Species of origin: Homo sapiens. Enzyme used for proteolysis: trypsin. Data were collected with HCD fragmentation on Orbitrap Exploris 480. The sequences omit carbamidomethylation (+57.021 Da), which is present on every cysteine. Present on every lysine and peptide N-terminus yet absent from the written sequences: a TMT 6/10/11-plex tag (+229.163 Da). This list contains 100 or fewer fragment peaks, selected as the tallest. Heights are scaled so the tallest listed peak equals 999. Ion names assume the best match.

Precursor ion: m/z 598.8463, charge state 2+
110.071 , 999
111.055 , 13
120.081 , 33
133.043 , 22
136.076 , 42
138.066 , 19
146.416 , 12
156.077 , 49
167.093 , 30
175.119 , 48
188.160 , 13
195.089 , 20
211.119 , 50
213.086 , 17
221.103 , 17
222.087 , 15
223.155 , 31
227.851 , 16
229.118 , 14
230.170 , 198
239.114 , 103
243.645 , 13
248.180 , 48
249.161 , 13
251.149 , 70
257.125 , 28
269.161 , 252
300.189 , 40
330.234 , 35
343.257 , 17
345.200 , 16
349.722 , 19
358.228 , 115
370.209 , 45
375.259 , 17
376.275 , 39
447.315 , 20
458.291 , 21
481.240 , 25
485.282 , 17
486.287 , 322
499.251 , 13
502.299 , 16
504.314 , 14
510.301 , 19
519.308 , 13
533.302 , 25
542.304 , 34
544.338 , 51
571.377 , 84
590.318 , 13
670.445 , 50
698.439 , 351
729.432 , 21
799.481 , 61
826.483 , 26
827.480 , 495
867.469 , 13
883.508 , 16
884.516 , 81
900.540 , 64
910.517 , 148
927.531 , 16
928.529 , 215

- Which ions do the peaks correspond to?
  y2	269.161
y3	370.209
y4	499.251
b1	358.228
b2	486.287
b4	698.439
b5	827.480
b6	928.529
b7²⁺	533.302
y2-H2O	251.149
y4-H2O	481.240
b6-H2O	910.517
a1	330.234
a2	458.291
a3	571.377
a4	670.445
a6	900.540
int. TH-CO	211.119
int. TH-H2O	221.103
int. VE	229.118
int. TH	239.114
H immonium	110.071
tag ion	230.170

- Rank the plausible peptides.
  1) QQLVETHL: near certain

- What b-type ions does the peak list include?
  b1, b2, b4, b5, b6 and b7.

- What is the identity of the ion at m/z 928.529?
  mz=928.529; ion=b6; description=the first 6 residues (QQLVET), charge 1+

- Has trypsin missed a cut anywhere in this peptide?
  Count: 0.

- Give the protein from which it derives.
  Amyloid beta precursor like protein 2 (APLP2, Q06481), residues 450 to 457.